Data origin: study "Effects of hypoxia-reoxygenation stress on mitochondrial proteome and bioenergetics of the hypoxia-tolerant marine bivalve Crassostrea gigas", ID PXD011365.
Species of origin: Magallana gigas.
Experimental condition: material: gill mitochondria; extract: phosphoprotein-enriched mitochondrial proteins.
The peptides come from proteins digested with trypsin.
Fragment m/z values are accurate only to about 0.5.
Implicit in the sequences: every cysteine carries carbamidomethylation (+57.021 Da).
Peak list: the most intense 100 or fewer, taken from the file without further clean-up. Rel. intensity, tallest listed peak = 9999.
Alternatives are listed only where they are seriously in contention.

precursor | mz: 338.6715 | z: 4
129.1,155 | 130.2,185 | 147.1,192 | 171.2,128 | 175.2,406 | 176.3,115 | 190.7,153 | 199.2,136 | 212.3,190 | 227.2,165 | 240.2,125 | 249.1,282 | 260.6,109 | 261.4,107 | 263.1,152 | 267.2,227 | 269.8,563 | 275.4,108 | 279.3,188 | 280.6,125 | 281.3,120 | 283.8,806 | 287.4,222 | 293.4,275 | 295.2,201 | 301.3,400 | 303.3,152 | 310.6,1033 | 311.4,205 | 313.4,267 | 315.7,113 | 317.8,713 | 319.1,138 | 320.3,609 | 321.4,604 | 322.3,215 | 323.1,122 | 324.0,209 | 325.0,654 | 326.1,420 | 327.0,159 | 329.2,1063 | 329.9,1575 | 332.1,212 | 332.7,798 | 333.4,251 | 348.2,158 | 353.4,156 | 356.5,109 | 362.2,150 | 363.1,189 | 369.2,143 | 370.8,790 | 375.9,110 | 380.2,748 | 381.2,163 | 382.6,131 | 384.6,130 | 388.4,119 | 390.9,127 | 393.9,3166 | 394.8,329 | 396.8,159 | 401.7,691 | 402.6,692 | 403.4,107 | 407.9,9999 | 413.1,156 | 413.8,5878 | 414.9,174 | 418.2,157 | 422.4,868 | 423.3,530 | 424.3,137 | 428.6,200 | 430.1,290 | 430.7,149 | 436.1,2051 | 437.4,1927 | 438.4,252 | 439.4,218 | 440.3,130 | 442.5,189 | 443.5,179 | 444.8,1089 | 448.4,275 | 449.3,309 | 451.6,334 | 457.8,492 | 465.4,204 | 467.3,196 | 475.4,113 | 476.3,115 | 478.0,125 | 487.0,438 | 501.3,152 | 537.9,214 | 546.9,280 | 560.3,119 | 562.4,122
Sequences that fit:
  LEHVSPEHFEK	almost certain
Modifications: none | Theoretical neutral mass: 1350.6568 Da | Precursor mass error: +0.1 ppm | Explained intensity: 23% | Order taken from the database: E2-H3, V4-S5, P6-H8, F9-K11
Interpreted peaks: 283.8 b5++; 310.6 b8+++; 380.2 b3; 381.2 b3 13C; 393.9 y6++; 413.8 y10+++